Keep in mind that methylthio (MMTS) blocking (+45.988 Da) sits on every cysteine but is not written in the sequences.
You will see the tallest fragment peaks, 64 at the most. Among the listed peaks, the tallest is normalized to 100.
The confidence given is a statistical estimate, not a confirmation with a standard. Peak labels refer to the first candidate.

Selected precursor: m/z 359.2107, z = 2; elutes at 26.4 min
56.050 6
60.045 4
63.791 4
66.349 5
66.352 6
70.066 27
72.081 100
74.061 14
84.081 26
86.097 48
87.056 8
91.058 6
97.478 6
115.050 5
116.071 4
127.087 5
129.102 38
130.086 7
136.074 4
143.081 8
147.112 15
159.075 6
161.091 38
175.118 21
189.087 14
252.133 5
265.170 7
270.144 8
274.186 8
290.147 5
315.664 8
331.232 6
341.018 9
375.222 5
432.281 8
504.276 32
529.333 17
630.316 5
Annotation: y1 +K = 147.112, y3 +AI = 331.232, y4 +T = 432.281, y5 +P = 529.333, y5(2+) = 265.170, b2 +TS = 189.087, y1-H2O = 129.102, y1-NH3 = 130.086, a1 = 74.061, a2 = 161.091, int. PTA-H2O = 252.133, int. PTA = 270.144, imm. S = 60.045, imm. P = 70.066, imm. K-NH3 = 84.081, imm. L/I = 86.097
Assignment: TSPTAIK
Probability: 0.90
Next best: none
Elemental formula: C31H56N8O11; Error: -0.0 ppm; Share of listed intensity explained: 52%; Bond coverage: 4 of 6; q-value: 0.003; From protein: Altered inheritance of mitochondria protein 41, mitochondrial (AIM41, Q12032); Location: 167-173; Protein's organism: Saccharomyces cerevisiae; Order not shown by the fragments: T1-S2, A5-I6

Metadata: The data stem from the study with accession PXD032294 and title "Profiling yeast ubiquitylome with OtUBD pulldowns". In terms of species, the sample is from Saccharomyces cerevisiae. Experimental condition: material: whole cell lysate, affinity pulldown eluate; medium: YPD; time: mid-exponential phase. Digestion was done with trypsin. Instrument for these spectra: Q Exactive.